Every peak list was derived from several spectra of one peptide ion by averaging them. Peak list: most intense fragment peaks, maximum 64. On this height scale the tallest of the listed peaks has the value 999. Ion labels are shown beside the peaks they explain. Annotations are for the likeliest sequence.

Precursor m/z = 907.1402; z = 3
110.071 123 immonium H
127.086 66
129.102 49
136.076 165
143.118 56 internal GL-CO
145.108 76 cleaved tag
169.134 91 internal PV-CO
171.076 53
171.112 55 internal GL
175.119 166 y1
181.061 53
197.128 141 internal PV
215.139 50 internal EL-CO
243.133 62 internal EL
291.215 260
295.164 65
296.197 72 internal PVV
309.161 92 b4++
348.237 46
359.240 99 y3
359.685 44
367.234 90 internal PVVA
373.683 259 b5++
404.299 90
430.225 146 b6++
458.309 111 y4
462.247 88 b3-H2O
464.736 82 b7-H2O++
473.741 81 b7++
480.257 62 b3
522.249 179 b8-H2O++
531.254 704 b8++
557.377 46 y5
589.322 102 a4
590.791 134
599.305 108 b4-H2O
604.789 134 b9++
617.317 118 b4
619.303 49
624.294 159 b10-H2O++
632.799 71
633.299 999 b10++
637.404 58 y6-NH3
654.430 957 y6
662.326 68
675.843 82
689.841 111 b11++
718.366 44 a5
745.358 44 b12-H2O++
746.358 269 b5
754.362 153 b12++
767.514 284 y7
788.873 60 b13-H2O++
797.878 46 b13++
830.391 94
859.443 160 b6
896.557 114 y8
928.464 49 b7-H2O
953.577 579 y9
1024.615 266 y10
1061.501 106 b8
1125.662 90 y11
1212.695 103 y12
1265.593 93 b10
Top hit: [iTRAQ4plex]-TFSHELSDFGLESTAGEIPVVAIR
Posterior probability: 0.99
Modified residues: an iTRAQ 4-plex tag on the N-terminus
Monoisotopic mass: 2718.3986 Da
Cleavages seen: 20 of 23

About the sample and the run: The sample material stems from Plasmodium falciparum. Fragmentation: HCD.